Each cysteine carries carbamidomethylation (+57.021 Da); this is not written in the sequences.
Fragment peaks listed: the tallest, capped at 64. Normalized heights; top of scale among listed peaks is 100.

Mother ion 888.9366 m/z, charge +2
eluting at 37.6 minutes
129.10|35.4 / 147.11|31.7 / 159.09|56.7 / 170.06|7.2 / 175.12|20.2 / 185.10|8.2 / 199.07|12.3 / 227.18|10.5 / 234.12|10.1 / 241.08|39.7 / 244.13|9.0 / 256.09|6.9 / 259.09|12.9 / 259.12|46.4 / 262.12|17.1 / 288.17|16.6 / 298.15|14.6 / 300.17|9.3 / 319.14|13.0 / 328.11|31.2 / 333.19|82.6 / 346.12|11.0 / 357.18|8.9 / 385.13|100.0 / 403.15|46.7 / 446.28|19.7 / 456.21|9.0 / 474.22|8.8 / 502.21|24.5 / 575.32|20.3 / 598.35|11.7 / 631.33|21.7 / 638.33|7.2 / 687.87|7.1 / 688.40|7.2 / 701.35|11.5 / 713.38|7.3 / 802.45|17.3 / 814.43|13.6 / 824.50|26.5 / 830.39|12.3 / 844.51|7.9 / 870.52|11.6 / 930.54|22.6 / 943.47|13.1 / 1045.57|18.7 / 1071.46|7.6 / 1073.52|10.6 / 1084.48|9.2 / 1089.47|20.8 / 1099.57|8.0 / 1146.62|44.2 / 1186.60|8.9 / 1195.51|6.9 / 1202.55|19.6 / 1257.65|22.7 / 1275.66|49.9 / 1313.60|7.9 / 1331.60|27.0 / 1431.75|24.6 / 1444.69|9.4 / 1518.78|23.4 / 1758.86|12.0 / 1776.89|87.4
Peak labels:
129.10,y1-H2O
147.11,y1
159.09,W immonium
241.08,b2-H2O
244.13,internal DK
259.09,b2
300.17,internal IW
328.11,b3-H2O
333.19,y2
346.12,b3
357.18,internal NIE
385.13,b4-H2O
403.15,b4
446.28,y3
474.22,a5
502.21,b5
575.32,y4
638.33,y10++
687.87,y11++
688.40,y5
802.45,y6
930.54,y7
1045.57,y8
1071.46,b10-H2O
1089.47,b10
1146.62,y9
1202.55,b11
1257.65,y10-H2O
1275.66,y10
1313.60,b12-H2O
1331.60,b12
1431.75,y12
1518.78,y13
Ranking:
  [+42.0106]-SESGVETDKNIEIWK [0.99]
Calculated mass: 1775.8578 Da; Precursor error: +0.5 ppm; Cleavages seen: 13 of 14; Precursor neutral mass: 1775.859 Da; Order not shown by the fragments: S1-E2

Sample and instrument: Conditions of this sample: organism: Physcomitrella patens. Digest: trypsin. Instrument = Q Exactive.